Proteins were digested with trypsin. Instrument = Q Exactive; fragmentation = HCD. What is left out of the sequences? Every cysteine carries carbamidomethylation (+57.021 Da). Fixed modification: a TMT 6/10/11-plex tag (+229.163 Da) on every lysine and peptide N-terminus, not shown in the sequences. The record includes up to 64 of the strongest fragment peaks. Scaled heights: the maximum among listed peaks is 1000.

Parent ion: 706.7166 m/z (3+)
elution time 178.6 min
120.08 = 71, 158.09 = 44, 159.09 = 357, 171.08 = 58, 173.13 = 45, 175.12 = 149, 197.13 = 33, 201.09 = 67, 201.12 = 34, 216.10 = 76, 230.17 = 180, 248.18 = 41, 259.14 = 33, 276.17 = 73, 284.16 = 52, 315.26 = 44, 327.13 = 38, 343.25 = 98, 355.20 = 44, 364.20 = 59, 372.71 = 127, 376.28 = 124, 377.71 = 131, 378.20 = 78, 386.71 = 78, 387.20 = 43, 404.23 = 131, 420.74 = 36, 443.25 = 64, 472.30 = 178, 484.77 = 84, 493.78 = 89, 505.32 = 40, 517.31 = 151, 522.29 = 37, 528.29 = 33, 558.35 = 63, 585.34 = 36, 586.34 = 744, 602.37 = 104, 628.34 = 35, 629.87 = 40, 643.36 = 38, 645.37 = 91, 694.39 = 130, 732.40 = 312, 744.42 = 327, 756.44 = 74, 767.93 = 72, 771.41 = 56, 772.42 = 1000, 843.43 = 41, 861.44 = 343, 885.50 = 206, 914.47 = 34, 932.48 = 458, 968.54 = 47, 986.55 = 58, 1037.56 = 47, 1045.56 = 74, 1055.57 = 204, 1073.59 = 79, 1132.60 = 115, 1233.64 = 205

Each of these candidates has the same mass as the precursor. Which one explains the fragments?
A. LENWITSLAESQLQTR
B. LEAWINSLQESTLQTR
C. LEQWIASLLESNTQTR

A, peptide LENWITSLAESQLQTR.

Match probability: 0.99
Labelled peaks: 158.09: y1-NH3, 159.09: imm(W), 173.13: int. SL-CO, 175.12: y1, 201.09: int. AE, 201.12: int. SL, 216.10: int. SQ, 230.17: intact tag, 259.14: y2-NH3, 276.17: y2, 315.26: a1, 343.25: b1, 387.20: y3-NH3, 404.23: y3, 472.30: b2, 517.31: y4, 558.35: a3, 586.34: b3, 628.34: y5-NH3, 645.37: y5, 732.40: y6, 744.42: a4, 772.42: b4, 843.43: y7-H2O, 861.44: y7, 885.50: b5, 914.47: y8-H2O, 932.48: y8, 968.54: b6-H2O, 986.55: b6, 1045.56: y9, 1055.57: b7-H2O, 1073.59: b7, 1132.60: y10, 1233.64: y11